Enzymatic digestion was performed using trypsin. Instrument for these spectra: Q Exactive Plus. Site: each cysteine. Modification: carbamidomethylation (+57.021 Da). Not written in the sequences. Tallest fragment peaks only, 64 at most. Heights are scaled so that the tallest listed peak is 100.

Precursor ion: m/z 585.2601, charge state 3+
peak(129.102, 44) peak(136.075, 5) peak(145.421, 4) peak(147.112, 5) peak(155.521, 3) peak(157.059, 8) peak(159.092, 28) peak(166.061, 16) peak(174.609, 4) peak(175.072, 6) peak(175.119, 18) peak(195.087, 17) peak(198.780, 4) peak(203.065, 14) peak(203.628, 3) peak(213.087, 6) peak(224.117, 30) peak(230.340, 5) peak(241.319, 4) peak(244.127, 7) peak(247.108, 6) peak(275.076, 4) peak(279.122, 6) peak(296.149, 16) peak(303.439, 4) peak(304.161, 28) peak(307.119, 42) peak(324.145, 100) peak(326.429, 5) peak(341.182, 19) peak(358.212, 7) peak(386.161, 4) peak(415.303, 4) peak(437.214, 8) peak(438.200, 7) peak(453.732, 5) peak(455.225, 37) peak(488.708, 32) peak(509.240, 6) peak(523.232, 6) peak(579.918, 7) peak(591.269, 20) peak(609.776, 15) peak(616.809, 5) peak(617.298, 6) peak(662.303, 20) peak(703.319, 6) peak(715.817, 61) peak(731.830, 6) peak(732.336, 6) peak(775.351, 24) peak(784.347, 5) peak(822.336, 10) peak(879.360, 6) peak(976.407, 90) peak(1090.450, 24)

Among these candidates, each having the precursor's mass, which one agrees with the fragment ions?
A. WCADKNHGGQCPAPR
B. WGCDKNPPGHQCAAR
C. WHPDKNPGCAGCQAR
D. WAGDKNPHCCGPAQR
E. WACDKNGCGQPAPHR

WHPDKNPGCAGCQAR, candidate C. A count of matched b and y ions gives 2 for A, 2 for B, 12 for C, 2 for D and 2 for E.

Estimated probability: 99%
Explained peaks:
159.09	immonium W
175.12	y1
213.09	PD internal
244.13	DK internal
296.15	a2
324.15	b2
341.18	PDK internal
455.23	PDKN internal
488.71	y9++
523.23	y14+++
591.27	y5
609.78	y11++
662.30	y6
715.82	y13++
784.35	y14++
822.34	y7
879.36	y8
976.41	y9
1090.45	y10